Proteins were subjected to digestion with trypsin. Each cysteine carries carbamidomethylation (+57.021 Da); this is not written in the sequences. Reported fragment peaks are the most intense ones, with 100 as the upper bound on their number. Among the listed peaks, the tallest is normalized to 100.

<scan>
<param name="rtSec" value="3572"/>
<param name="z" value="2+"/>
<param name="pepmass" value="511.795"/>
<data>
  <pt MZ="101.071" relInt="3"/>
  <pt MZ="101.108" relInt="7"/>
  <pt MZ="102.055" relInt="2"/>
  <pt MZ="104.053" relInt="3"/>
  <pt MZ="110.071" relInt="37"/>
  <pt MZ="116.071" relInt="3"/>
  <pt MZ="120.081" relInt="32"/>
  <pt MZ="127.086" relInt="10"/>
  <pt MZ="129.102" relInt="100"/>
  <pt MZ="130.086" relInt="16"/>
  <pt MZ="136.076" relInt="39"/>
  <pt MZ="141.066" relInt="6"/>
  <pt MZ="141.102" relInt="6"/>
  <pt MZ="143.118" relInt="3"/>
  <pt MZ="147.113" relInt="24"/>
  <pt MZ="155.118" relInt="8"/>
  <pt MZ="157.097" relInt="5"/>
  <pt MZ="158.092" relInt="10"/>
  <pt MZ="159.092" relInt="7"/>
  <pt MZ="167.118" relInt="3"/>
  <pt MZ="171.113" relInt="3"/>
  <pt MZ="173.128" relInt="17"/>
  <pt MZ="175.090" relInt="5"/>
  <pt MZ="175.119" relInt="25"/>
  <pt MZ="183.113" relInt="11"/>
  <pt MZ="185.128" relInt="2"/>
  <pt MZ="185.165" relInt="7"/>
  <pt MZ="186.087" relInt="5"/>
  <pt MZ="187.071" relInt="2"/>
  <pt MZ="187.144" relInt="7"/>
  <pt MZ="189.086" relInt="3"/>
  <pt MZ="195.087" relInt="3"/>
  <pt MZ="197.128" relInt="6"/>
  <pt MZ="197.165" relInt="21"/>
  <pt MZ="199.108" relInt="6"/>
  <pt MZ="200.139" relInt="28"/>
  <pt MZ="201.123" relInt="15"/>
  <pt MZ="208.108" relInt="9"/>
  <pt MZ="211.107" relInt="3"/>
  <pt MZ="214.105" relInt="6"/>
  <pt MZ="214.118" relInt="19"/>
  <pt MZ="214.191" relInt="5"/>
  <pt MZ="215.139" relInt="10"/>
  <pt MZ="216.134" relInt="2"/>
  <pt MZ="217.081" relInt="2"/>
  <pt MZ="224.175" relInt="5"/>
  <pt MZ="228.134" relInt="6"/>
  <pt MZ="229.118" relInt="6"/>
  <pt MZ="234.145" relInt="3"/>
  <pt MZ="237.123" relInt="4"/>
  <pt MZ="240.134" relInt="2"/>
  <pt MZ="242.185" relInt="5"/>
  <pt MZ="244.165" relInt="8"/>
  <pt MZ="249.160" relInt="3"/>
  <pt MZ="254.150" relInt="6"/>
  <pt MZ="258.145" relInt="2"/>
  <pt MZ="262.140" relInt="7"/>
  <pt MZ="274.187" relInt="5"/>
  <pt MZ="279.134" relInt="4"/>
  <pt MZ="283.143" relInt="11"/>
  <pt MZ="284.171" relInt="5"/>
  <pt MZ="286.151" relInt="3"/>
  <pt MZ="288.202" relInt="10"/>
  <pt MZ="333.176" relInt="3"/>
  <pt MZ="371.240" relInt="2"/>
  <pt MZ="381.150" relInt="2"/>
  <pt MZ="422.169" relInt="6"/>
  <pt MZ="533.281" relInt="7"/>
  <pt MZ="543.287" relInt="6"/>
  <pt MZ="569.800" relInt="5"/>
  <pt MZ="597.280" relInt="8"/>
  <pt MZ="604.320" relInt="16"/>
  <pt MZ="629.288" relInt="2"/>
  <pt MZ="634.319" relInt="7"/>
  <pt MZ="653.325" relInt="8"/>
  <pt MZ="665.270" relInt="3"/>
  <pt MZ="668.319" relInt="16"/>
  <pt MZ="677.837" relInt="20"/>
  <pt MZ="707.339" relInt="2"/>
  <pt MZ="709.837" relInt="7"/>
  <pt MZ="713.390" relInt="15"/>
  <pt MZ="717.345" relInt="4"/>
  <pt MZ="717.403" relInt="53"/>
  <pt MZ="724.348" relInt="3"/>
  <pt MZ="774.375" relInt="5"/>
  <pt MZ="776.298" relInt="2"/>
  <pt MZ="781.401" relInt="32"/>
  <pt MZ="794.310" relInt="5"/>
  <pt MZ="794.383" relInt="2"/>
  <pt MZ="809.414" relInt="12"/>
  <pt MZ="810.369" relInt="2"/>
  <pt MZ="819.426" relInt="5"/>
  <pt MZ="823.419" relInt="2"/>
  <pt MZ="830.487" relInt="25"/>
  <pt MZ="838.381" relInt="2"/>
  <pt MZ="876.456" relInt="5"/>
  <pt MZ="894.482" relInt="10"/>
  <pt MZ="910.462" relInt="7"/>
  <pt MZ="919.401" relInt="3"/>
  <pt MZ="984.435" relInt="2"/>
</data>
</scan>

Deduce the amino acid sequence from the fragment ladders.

Neutral mass 1021.575 Da (precursor m/z 511.795, 2+).

The y ions, taken from the C-terminus, build up from water plus a proton (19.018):
y1 175.119: +156.101 = R
y? 597.280: +422.161 = an open gap
y? 668.319: +71.039 = A
y? 781.401: +113.082 = L/I
y? 894.482: +113.081 = L/I
Subtracting the last y ion from MH+: 128.10 = K

These singly charged ions give only part of the sequence: KLLA(422.161 Da)R. Any L could be I.

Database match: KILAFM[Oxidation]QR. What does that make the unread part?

422.161 Da is FM[Oxidation]Q, whose residues add up to 422.162.
Peptide mass: 1021.574 Da (calculated).

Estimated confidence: 0.99
Identified fragments:
- Q immonium, 101.07
- a1, 101.11
- M immonium, 104.05
- F immonium, 120.08
- y1-NH3, 158.09
- y1, 175.12
- a2, 214.19
- b2-H2O, 224.18
- b2, 242.19
- y2-NH3, 286.15
- y4-CH4SO, 533.28
- y4, 597.28
- y5-CH4SO, 604.32
- y5, 668.32
- y6-CH4SO, 717.40
- y6, 781.40
- y7-CH4SO, 830.49
- y7, 894.48